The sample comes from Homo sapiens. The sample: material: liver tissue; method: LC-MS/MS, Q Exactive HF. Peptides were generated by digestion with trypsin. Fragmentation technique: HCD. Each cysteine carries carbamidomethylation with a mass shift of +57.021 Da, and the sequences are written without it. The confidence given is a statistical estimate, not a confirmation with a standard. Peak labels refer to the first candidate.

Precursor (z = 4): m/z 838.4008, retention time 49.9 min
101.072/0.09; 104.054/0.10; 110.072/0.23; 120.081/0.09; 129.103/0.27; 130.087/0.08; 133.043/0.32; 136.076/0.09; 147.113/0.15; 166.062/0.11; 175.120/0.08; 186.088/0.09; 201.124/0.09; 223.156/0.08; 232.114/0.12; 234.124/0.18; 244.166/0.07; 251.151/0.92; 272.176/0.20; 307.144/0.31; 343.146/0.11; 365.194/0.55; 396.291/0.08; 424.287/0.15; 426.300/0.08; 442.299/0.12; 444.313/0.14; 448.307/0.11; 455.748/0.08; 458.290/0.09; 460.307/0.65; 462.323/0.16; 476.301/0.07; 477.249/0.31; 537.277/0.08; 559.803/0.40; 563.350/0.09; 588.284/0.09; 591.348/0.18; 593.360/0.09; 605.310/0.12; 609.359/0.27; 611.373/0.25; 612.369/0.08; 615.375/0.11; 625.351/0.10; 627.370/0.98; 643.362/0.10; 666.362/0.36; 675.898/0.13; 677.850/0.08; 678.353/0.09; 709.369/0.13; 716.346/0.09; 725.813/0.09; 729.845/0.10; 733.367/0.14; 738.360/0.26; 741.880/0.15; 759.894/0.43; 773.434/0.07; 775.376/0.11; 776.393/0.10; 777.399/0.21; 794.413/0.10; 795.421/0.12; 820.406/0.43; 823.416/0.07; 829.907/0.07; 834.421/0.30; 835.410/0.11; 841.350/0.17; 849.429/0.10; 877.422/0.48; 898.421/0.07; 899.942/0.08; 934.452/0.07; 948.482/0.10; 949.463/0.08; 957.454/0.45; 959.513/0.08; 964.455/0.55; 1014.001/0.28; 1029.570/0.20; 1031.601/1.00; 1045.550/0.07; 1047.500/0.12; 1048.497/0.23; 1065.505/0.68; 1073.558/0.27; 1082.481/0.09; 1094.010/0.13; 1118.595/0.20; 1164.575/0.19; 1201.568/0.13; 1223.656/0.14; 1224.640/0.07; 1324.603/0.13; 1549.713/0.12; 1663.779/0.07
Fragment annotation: 101.072 (imm. Q), 104.054 (imm. M), 110.072 (imm. H), 129.103 (y1-H2O+), 130.087 (y1-NH3+), 133.043 (imm. C(cam)), 136.076 (imm. Y), 147.113 (y1+), 186.088 (QG internal), 201.124 (VT internal), 223.156 (a2+), 251.151 (b2+), 307.144 (y2+), 365.194 (b3+), 455.748 (b8++), 477.249 (y4+), 537.277 (b9++), 588.284 (y5-NH3+), 605.310 (y5+), 677.850 (b12++), 678.353 (b12++ iso1), 709.369 (PPTIHY internal), 716.346 (y6-NH3+), 733.367 (y6+), 741.880 (b13++), 773.434 (b7+), 820.406 (y7+), 834.421 (b15++), 877.422 (y8+), 899.942 (b16++), 957.454 (b17++), 964.455 (y9+), 1014.001 (b18++), 1047.500 (y10-H2O+), 1065.505 (y10+), 1073.558 (b9+), 1082.481 (y20-NH3++), 1094.010 (b19++), 1164.575 (y11+), 1324.603 (y12+)
Plausible peptides:
* LHNPPTIHYPPSQGQMDLCVTSGSQQGLCK 0.99
PTMs: only the fixed ones | Molecular formula: C142H224N42O46S3 | Calculated monoisotopic mass: 3349.5642 Da | Error: +2.9 ppm | Share of listed intensity explained: 46% | Cleavages seen: 21 of 29 | Protein match: Kynurenine/alpha-aminoadipate aminotransferase, mitochondrial (AADAT, Q8N5Z0) | Location: 94-123 | Species: Homo sapiens | Observed mass: 3349.574 Da | Stretches of unproven order: L1-H2, P4-I7, P10-S12, G14-Q15, G27-L28